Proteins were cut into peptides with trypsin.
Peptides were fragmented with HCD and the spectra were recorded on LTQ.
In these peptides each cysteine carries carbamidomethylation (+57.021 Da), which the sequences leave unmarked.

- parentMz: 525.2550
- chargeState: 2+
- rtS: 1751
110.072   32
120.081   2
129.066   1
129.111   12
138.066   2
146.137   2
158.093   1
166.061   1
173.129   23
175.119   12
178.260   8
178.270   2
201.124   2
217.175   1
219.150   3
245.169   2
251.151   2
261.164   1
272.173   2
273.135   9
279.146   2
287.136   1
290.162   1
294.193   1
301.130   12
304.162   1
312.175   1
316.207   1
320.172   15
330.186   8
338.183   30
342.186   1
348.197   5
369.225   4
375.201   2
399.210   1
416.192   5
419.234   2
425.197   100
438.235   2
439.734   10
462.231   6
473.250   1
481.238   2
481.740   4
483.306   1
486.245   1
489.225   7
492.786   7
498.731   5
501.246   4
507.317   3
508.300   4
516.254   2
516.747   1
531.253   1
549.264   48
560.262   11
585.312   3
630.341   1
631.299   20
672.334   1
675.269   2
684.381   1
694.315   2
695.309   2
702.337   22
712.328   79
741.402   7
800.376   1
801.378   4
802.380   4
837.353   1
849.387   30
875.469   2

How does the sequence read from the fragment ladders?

For the precursor at m/z 525.2550 in charge state 2+, the neutral mass is 1048.495 Da.

The y ions, taken from the C-terminus, build up from water plus a proton (19.018):
y1 175.119: +156.101 = R
y2 304.162: +129.043 = E
y3 375.201: +71.039 = A
y4 462.231: +87.030 = S
y5 549.264: +87.033 = S
y6 712.328: +163.064 = Y
y7 849.387: +137.059 = H
Gap between the last y ion and the whole peptide (MH+): 200.12 = tentatively L/I + S, or T + V, order unknown

Beginning at a proton (1.007), read the b ions from the N-terminus:
b2 201.124: +200.117 = tentatively L/I + S, or T + V, order unknown
b3 338.183: +137.059 = H
b4 501.246: +163.063 = Y

Partial sequence: [200.117 Da]HYSSAER.

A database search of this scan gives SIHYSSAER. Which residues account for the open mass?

SI accounts for the 200.117 gap (calc. 200.116).
The whole peptide comes to 1048.494 Da, against 1048.495 measured.

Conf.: near certain, 99%
Annotation: y(1) (175.12), y(2) (304.16), y(3) (375.20), y(4) (462.23), y(5) (549.26), y(6) (712.33), y(7) (849.39), y(7)^2+ (425.20), y(8)^2+ (481.74), b(2) (201.12), b(3) (338.18), b(4) (501.25), y(1)-17 (158.09), y(2)-17 (287.14), y(5)-18 (531.25), y(6)-18 (694.32), y(7)-18^2+ (416.19), b(3)-18 (320.17), a(2) (173.13), a(4) (473.25), precursor-18^2+ (516.25), precursor-17^2+ (516.75), int(IH) (251.15), int(HY-28) (273.14), int(HY) (301.13), Imm-H (110.07)